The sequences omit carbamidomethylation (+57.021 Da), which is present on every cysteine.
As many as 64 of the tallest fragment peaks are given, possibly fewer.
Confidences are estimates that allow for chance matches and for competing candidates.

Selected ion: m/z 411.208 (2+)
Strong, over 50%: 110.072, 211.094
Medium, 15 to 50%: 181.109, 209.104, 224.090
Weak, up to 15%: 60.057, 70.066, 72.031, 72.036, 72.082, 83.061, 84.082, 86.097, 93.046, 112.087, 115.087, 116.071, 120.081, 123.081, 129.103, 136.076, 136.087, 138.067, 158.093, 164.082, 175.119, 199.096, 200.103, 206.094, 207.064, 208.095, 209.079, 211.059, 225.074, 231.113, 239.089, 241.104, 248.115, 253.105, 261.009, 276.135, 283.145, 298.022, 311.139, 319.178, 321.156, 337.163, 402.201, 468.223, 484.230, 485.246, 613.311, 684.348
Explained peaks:
- 175.119: y1 +R
- 613.311: y5
- 684.348: y6 +A
- 209.104: b2 +HA
- 337.163: b4 +GA
- 484.230: b5 +F
- 158.093: y1-NH3
- 321.156: y2-NH3
- 468.223: y3-NH3
- 248.115: b3-H2O
- 181.109: a2
- 402.201: p-H2O 2+
- 200.103: int AGA
- 276.135: int GAF
- 283.145: int FY-CO
- 311.139: int FY
- 110.072: imm H
- 112.087: imm R-NH3
- 120.081: imm F
- 136.076: imm Y
Possible identities:
1. HAGAFYR (secure)
PTMs: none
Calculated monoisotopic mass: 820.3980 Da
Bond coverage: 5 of 6
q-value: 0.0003
From protein: Beta-lactamase (NITMOv2_1479, A0A0K2GAC8)
Residues: 83-89
Organism: Nitrospira moscoviensis
Observed mass: 820.401 Da

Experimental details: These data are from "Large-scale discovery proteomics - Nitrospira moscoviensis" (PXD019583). Sample source (organism): Nitrospira moscoviensis. Recorded for this sample: strain: M-1; genome: NZ_CP011801.1; material: cells; medium: NOB mineral salts medium with nitrite; setting: membrane bioreactor, steady state; extract: membrane protein fraction (DDM solubilised). Enzyme: trypsin. The measurements were made on Q Exactive.